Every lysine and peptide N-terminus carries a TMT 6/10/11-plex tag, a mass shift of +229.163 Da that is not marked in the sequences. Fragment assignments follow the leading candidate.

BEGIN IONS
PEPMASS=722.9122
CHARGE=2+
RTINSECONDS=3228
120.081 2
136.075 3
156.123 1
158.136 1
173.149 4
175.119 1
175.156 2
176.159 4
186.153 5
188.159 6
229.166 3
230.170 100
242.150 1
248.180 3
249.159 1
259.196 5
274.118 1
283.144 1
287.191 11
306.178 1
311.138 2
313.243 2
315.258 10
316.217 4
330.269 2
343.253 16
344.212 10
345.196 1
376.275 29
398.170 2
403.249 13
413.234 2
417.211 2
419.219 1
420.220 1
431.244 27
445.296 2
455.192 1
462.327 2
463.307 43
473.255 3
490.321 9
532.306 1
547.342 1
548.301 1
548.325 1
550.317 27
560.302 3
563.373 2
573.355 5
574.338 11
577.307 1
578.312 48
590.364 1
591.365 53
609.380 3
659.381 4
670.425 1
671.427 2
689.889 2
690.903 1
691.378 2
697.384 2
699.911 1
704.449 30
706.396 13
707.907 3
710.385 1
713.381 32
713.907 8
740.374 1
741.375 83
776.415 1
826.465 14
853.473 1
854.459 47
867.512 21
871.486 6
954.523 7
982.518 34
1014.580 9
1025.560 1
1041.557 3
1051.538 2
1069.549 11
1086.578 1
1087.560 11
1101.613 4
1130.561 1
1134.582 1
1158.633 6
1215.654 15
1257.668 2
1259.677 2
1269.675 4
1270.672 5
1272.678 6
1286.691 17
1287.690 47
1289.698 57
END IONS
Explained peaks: immonium F at 120.081 | immonium Y at 136.075 | intact tag at 230.170 | internal-IQ at 242.150 | a1 at 259.196 | internal-FY-CO at 283.144 | b1 at 287.191 | internal-FY at 311.138 | a2 at 316.217 | b2 at 344.212 | y1 at 376.275 | internal-SFY at 398.170 | a3 at 403.249 | b3-H2O at 413.234 | b3 at 431.244 | y2-H2O at 445.296 | internal-GSFY at 455.192 | y2 at 463.307 | a4 at 550.317 | b4-H2O at 560.302 | y3-H2O at 573.355 | y3-NH3 at 574.338 | b4 at 578.312 | y3 at 591.365 | y4 at 704.449 | a5 at 713.381 | precursor-H2O(2+) at 713.907 | b5 at 741.375 | a6 at 826.465 | b6 at 854.459 | y5 at 867.512 | a7 at 954.523 | b7 at 982.518 | y6 at 1014.580 | a8 at 1041.557 | b8-H2O at 1051.538 | b8 at 1069.549 | y7 at 1101.613 | y8 at 1158.633
Proposed sequence: GGSFYIQSK
Reliability: near certain, 99%
Calculated mass: 1443.8128 Da | Explained intensity: 70% | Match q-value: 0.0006 | Precursor neutral mass: 1443.810 Da

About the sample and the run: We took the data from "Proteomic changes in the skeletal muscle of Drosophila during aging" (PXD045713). organism=Drosophila melanogaster. For digestion, trypsin was used. The instrument in this experiment was Orbitrap Fusion; ions were fragmented by HCD.